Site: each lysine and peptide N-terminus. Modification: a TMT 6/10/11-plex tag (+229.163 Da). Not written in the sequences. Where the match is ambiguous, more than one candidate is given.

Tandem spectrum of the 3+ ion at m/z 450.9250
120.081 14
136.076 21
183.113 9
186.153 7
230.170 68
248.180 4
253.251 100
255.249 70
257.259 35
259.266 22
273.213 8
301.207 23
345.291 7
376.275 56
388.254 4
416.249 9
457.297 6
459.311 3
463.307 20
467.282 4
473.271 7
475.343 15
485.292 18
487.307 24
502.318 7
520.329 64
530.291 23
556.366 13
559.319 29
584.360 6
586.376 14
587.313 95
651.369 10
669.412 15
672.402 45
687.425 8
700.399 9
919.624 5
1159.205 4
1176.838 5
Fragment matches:
ion	m/z
b4	587.313
intact tag	230.170
y3	520.329
y1	376.275
a5	672.402
a4	559.319
b3	530.291
y2	463.307
y4	651.369
b5	700.399
b1	416.249
y3-H2O	502.318
b2	473.271
a1	388.254
First choice: WGGGIMGSK
Posterior probability: 99%
Modified residues: only the fixed ones
Elemental formula: C55[13C]8H101N13[15N]2O15S
Intensity explained: 49%
Stretches of unproven order: none

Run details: In terms of species, the sample is from Lathyrus oleraceus subsp. oleraceus. Sample details: material: seed protein isolate. The enzyme used for digestion was trypsin. Source instrument: Q Exactive.